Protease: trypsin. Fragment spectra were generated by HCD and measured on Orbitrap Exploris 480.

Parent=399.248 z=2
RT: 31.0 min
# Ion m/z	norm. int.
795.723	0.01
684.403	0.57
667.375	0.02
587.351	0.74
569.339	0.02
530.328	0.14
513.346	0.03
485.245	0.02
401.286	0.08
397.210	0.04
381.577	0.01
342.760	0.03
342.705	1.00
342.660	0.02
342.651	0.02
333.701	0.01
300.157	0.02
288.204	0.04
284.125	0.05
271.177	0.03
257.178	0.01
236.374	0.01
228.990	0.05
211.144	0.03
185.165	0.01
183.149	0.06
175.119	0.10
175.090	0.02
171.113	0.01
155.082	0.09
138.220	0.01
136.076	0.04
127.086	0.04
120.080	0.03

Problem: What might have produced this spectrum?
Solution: IPGEIIR - 99%

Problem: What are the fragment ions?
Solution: 175.119 y1+; 288.204 y2+; 401.286 y3+; 530.328 y4+; 587.351 y5+; 684.403 y6+; 342.705 y6++; 211.144 b2+; 397.210 b4+; 271.177 y2-NH3+; 569.339 y5-H2O+; 667.375 y6-NH3+; 333.701 y6-H2O++; 183.149 a2+; 127.086 internal-PG-CO; 155.082 internal-PG; 284.125 internal-PGE; 300.157 internal-GEI

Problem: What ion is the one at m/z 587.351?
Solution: Ion y5+ is the peak at m/z 587.351: the last 5 residues (GEIIR), charge 1+.

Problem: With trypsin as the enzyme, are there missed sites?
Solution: No missed cleavages.